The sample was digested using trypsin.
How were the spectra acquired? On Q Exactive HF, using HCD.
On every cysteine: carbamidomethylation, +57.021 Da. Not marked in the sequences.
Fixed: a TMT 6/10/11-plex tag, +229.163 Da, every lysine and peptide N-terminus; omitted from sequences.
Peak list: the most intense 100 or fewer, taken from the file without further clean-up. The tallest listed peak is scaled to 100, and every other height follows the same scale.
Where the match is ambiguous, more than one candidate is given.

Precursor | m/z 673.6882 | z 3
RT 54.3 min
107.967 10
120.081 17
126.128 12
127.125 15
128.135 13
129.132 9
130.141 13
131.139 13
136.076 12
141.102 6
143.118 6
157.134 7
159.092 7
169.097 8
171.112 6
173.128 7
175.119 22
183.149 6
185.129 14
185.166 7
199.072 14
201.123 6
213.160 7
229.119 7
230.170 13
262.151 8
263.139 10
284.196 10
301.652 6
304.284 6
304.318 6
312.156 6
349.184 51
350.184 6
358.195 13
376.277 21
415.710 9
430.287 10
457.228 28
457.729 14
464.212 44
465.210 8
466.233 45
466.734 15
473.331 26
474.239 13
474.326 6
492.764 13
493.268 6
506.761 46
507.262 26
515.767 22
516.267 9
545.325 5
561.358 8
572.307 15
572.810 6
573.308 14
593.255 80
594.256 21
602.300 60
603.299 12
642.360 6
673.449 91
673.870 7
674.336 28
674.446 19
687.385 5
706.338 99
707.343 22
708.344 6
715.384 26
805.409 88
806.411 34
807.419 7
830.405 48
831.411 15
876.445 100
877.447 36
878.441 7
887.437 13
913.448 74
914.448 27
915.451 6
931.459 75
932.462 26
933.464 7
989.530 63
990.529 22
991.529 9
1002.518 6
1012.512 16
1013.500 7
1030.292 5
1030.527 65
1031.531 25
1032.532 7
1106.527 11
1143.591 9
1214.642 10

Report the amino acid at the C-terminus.
Arginine (R)

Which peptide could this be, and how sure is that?
EDQLDTVLAVLEDSSR
Match confidence: 99%

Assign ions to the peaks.
126.128 is reporter ion, 127.125 is reporter ion, 128.135 is reporter ion, 129.132 is reporter ion, 130.141 is reporter ion, 131.139 is reporter ion, 143.118 is int AV-CO, 157.134 is int LA-CO, 171.112 is int AV, 173.128 is int TV-CO, 175.119 is y1, 185.129 is int LA, 185.166 is int VL-CO, 201.123 is int TV, 213.160 is int VL, 229.119 is int LD, 230.170 is tag ion, 262.151 is y2, 284.196 is int VLA, 349.184 is y3, 350.184 is y3 isotope, 457.228 is int VLED, 464.212 is y4, 465.210 is y4 isotope, 474.239 is b2, 593.255 is y5, 594.256 is y5 isotope, 602.300 is b3, 603.299 is b3 isotope, 687.385 is a4, 706.338 is y6, 707.343 is y6 isotope, 708.344 is y6 2nd isotope, 715.384 is b4, 805.409 is y7, 806.411 is y7 isotope, 807.419 is y7 2nd isotope, 830.405 is b5, 831.411 is b5 isotope, 876.445 is y8, 877.447 is y8 isotope, 913.448 is b6-H2O, 914.448 is b6-H2O isotope, 915.451 is b6-H2O 2nd isotope, 931.459 is b6, 932.462 is b6 isotope, 933.464 is b6 2nd isotope, 989.530 is y9, 990.529 is y9 isotope, 991.529 is y9 2nd isotope, 1012.512 is b7-H2O, 1013.500 is b7-NH3, 1030.527 is b7, 1031.531 is b7 isotope, 1032.532 is b7 2nd isotope, 1214.642 is b9

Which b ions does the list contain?
b2, b3, b4, b5, b6, b7 and b9.

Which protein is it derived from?
Integrator complex subunit 4 (Ints4, A0ABK0LSN0), residues 480 to 495; it is shared, with other genes numbering 1.

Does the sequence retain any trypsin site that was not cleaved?
None present.